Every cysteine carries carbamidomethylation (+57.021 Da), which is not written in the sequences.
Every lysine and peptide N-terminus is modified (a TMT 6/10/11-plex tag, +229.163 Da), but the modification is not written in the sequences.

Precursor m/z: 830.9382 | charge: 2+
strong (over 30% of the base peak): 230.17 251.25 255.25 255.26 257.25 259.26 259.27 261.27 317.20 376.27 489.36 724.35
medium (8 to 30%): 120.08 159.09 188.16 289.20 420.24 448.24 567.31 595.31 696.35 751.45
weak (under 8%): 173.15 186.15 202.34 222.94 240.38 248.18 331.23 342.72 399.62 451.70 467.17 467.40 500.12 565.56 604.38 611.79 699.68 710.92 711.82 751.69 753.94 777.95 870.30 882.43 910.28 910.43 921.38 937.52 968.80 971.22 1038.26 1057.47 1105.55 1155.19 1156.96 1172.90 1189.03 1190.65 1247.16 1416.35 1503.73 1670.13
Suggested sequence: SMFEWFDLK - confident
Modifications: only the fixed ones
Calculated mass: 1659.8736 Da
Precursor error: -7.1 ppm
Explained intensity: 33%
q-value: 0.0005
Observed mass: 1659.862 Da
Fragment matches: 376.27 -> y1+; 489.36 -> y2+; 604.38 -> y3+; 751.45 -> y4+; 937.52 -> y5+; 317.20 -> b1+; 448.24 -> b2+; 595.31 -> b3+; 724.35 -> b4+; 910.43 -> b5+; 289.20 -> a1+; 420.24 -> a2+; 567.31 -> a3+; 696.35 -> a4+; 882.43 -> a5+; 120.08 -> immonium F; 159.09 -> immonium W; 230.17 -> intact tag

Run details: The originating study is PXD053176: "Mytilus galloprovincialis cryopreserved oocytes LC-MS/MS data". organism=Mytilus galloprovincialis. Recorded for this sample: material: oocytes; multiplexed conditions: seawater control, DMSO 1.5 M, ethylene glycol 1.5 M, each cryoprotectant with flash freezing or monitored slow freezing; fraction: 7. Digestion was done with trypsin. The spectra were recorded on LTQ Orbitrap Elite.